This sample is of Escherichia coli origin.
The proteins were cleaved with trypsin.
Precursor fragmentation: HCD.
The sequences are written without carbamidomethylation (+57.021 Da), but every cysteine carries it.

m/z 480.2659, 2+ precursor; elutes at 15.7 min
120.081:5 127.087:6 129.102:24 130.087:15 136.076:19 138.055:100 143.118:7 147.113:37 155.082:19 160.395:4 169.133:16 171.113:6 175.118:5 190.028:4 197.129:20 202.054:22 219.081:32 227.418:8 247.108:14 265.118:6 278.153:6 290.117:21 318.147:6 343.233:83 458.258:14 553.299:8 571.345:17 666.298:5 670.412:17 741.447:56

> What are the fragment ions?
mz,ion
147.113,y1
343.233,y3
458.258,y4
571.345,y5
670.412,y6
741.447,y7
219.081,b2
290.117,b3
129.102,y1-H2O
130.087,y1-NH3
155.082,b2-CH4SO
553.299,b6-CH4SO
143.118,int AV-CO
169.133,int PV-CO
171.113,int AV
197.129,int PV
318.147,int M[Oxidation]AV

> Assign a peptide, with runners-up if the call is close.
1. AM[Oxidation]AVIDPVK (confidence 99%)

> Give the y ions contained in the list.
y1, y3, y4, y5, y6 and y7.

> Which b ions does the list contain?
b2 and b3.

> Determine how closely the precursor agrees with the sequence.
By calculation the m/z is 480.2652, which means an error of +1.6 ppm.

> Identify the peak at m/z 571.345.
mz=571.345; ion=y5; description=the last 5 residues (IDPVK), charge 1+